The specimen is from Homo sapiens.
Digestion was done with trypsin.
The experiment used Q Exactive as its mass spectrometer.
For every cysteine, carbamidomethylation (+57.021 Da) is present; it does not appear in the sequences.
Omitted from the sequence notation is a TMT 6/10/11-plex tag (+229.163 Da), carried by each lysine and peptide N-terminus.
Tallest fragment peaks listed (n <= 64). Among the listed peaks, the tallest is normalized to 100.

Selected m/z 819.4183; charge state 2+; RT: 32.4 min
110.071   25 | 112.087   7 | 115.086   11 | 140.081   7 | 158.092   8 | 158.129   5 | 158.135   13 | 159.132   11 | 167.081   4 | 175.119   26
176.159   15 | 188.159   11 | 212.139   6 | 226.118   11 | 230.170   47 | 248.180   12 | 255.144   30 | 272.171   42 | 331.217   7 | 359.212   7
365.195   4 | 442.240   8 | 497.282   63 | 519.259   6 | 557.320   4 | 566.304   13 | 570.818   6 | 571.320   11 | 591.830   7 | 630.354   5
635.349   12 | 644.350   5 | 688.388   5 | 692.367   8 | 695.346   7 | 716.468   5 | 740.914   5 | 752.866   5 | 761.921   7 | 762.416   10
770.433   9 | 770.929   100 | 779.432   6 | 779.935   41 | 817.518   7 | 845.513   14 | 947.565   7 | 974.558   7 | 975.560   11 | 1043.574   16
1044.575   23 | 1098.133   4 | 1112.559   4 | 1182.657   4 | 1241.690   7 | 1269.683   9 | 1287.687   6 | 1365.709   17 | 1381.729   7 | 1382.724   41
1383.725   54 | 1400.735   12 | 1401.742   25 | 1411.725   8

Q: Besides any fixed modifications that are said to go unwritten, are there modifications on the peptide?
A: Yes, this peptide has phosphorylation on S5.

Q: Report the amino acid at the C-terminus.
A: Arginine, written R.

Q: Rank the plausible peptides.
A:
1. EKEES(ph)PQPR - very high

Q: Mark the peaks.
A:
m/z 112.087: imm R-NH3
m/z 158.092: y1-NH3
m/z 175.119: y1
m/z 230.170: cleaved tag
m/z 255.144: y2-NH3
m/z 272.171: y2
m/z 331.217: a1
m/z 359.212: b1
m/z 497.282: y4
m/z 566.304: y5-H3PO4
m/z 570.818: b6-H3PO4++
m/z 695.346: y6-H3PO4
m/z 716.468: b2
m/z 770.433: precursor-H3PO4++
m/z 817.518: a3
m/z 845.513: b3
m/z 974.558: b4
m/z 1043.574: b5-H3PO4

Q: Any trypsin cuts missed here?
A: Cleavage was missed after K2, for a total of 1.

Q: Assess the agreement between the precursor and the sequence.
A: By calculation the m/z is 819.4186, which means an error of -0.4 ppm.